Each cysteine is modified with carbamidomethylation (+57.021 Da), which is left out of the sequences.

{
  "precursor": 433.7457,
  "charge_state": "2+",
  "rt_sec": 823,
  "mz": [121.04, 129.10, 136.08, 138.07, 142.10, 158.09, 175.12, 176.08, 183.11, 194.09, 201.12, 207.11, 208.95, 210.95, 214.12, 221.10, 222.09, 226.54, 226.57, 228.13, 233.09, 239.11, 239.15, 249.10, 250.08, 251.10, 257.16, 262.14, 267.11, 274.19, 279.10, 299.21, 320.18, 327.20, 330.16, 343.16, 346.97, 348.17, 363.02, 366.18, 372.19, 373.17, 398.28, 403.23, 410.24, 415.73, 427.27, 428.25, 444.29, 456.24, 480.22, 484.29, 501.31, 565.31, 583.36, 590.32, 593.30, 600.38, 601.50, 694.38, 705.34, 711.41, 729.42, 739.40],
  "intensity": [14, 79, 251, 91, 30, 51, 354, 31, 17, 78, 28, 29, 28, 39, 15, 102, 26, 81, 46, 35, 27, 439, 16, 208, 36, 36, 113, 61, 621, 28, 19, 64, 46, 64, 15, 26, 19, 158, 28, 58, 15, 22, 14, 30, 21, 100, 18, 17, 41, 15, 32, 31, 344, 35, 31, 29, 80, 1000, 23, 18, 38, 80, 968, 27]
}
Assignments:
- y1, 175.12
- y2, 274.19
- y4, 444.29
- y5, 501.31
- y6, 600.38
- y7, 729.42
- b2, 267.11
- b3, 366.18
- b5, 480.22
- b6, 593.30
- y1-NH3, 158.09
- y2-NH3, 257.16
- y4-NH3, 427.27
- y5-NH3, 484.29
- y6-NH3, 583.36
- y7-H2O, 711.41
- b2-H2O, 249.10
- b3-H2O, 348.17
- a2, 239.11
- a6, 565.31
- internal VGG, 214.12
- internal GGI, 228.13
- internal VGGI, 327.20
- internal EVGG, 343.16
Possible sequences:
1. HEVGGIVR, probability 0.99
Chemical formula: C37H63N13O11
Precursor error: -0.2 ppm
Matched intensity: 74%
Bonds covered: 7 of 7
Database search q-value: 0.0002
Measured neutral mass: 865.477 Da
Stretches of unproven order: none

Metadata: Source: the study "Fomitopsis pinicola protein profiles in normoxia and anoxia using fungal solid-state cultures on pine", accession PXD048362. Derived from Fomitopsis pinicola. Digestion of the proteins employed trypsin. The peptides were measured on Orbitrap Exploris 480.